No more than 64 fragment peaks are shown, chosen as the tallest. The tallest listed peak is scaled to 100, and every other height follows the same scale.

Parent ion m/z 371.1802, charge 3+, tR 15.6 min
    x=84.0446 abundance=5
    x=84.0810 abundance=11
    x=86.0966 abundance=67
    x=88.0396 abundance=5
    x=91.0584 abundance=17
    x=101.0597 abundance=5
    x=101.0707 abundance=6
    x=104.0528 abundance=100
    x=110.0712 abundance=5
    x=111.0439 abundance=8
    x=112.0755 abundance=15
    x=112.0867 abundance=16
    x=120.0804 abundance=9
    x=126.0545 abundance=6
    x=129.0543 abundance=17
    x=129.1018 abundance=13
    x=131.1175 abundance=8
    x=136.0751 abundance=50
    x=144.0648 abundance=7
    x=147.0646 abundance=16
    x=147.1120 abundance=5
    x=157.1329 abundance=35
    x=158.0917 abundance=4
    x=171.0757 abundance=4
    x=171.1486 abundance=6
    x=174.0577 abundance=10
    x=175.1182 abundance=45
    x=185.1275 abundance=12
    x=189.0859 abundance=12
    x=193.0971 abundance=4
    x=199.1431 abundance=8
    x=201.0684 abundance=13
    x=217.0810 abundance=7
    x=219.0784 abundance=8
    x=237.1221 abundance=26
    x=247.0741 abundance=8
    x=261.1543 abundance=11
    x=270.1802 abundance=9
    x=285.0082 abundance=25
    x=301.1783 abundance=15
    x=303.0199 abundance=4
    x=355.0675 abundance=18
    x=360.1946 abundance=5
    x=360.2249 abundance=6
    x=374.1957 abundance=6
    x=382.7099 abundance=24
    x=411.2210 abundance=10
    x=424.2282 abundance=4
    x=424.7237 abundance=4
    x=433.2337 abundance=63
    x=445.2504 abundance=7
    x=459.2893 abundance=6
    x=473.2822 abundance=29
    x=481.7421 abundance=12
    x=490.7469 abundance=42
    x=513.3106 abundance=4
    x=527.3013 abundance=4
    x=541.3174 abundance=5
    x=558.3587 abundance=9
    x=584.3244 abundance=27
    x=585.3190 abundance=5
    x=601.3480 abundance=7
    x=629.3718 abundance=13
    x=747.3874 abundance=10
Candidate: MDTYGNVRR (confidence 0.99)
Elemental formula: C45H74N16O15S
Mass error: -4.7 ppm
Share of listed intensity explained: 48%
Bonds covered: 5 of 8
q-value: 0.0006
From protein: Putative Aminomethyltransferase, glycine cleavage system T protein (NITMOv2_0944, A0A0K2G8U3)
Residues: 289-297
Species: Nitrospira moscoviensis
Neutral mass: 1110.519 Da
Residues whose order the peaks leave open: G5-R8
What each peak is: 88.0396 imm(D) | 104.0528 imm(M) | 112.0867 imm(R-NH3) | 136.0751 imm(Y) | 158.0917 y1-NH3+ | 175.1182 y1+ | 189.0859 internal-DT-CO | 217.0810 internal-DT | 219.0784 a2+ | 247.0741 b2+ | 301.1783 y5++ | 374.1957 y6-NH3++ | 382.7099 y6++ | 424.2282 y7-H2O++ | 424.7237 y7-NH3++ | 433.2337 y7++ | 481.7421 y8-H2O++ | 490.7469 y8++ | 527.3013 y4-NH3+ | 584.3244 y5-NH3+ | 601.3480 y5+ | 747.3874 y6-NH3+

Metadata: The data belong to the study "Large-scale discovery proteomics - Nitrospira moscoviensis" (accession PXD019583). The sample was sourced from Nitrospira moscoviensis. The sample: run type: fraction series; strain: M-1; genome: NZ_CP011801.1; material: cells; medium: NOB mineral salts medium with nitrite; setting: membrane bioreactor, steady state; extract: soluble protein fraction, high pH reversed-phase fractionated; fraction: high pH fraction 3. Cleavage enzyme: trypsin. Mass spectrometer used: Q Exactive.